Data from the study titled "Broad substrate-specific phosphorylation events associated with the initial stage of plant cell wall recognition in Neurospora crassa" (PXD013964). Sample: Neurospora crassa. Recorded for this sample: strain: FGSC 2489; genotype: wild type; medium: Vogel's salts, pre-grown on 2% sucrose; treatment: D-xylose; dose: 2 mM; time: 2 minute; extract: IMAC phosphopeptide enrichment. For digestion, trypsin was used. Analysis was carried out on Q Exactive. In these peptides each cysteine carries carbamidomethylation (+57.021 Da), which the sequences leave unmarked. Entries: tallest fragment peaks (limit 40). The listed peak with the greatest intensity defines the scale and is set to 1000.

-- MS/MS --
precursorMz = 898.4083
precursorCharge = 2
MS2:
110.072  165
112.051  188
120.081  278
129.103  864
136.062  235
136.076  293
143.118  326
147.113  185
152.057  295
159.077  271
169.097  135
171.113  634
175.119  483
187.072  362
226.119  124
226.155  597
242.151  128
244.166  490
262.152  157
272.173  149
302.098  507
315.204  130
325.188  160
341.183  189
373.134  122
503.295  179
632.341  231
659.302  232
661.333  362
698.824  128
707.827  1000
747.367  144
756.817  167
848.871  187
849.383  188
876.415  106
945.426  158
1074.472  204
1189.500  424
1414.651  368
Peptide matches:
1) AVIPKDES[+79.9663]EDESQLR (prob. 0.99)
Molecular formula: C71H119N20O32P
Calculated mass: 1794.8037 Da
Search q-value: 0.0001
Protein match: DUF3835 domain-containing protein (NCU02589, Q7SG31)
Position in protein: 279-293
Organism: Neurospora crassa
Neutral mass: 1794.802 Da
Order not shown by the fragments: A1-V2, P4-S8, S12-L14
Marked peaks: 707.827 (y12-H3PO4++), 171.113 (b2), 226.155 (int PK), 175.119 (y1), 1189.500 (y10-H3PO4), 1414.651 (y12-H3PO4), 143.118 (a2), 659.302 (y11-H3PO4++), 632.341 (y5), 1074.472 (y9-H3PO4), 341.183 (int PKD), 503.295 (y4), 756.817 (y12++), 945.426 (y8-H3PO4), 747.367 (y6), 242.151 (int QL), 876.415 (y7)